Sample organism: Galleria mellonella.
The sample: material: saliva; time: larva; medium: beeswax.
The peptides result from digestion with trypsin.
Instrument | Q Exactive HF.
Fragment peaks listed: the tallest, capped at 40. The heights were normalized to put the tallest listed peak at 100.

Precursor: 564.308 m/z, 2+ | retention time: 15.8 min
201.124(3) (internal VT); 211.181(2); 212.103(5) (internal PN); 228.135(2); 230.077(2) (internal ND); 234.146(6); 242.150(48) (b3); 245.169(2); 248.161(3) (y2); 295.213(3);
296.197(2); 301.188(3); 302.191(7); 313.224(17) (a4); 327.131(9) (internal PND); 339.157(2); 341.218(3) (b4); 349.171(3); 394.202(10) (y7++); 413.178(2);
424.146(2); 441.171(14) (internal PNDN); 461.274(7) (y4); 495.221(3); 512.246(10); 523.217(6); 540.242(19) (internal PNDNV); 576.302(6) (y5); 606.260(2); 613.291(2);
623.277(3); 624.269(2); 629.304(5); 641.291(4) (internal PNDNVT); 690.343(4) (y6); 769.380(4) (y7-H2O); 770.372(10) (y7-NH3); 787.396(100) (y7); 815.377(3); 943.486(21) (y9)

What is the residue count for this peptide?
Residue count: 11.

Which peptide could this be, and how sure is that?
AIGVPNDNVTK
Assignment confidence: confident

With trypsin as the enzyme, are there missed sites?
No missed cleavages.